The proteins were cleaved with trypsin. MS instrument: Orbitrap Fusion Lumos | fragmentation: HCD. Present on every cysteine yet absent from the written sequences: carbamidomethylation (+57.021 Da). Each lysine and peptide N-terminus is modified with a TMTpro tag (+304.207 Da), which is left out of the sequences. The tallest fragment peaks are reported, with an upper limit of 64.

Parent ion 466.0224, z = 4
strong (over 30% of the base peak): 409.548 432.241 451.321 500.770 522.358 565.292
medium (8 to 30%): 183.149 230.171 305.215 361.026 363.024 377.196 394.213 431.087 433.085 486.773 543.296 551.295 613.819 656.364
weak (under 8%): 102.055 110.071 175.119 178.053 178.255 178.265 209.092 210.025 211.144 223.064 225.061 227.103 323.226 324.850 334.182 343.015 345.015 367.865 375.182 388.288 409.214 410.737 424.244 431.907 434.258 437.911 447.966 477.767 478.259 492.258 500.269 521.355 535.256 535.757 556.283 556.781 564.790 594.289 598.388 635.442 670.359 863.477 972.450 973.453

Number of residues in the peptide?
10 residues.

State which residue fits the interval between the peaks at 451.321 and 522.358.
gap=71.037; residue=alanine (A); residue mass=71.037

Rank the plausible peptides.
ECIRHEPLAK (firm, 99%)

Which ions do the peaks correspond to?
y1+ = 451.321 | y2+ = 522.358 | y3+ = 635.442 | b1+ = 434.258 | b2+ = 594.289 | b4+ = 863.477 | b4++ = 432.241 | b5++ = 500.770 | b5+++ = 334.182 | b6++ = 565.292 | b6+++ = 377.196 | b7++ = 613.819 | b7+++ = 409.548 | b8++ = 670.359 | b5-NH3++ = 492.258 | b6-H2O++ = 556.283 | b6-NH3++ = 556.781 | internal PL-CO = 183.149 | internal EP-H2O = 209.092 | internal PL = 211.144 | internal EP = 227.103 | imm. E = 102.055 | imm. H = 110.071 | tag ion = 305.215

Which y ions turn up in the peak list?
y1, y2 and y3.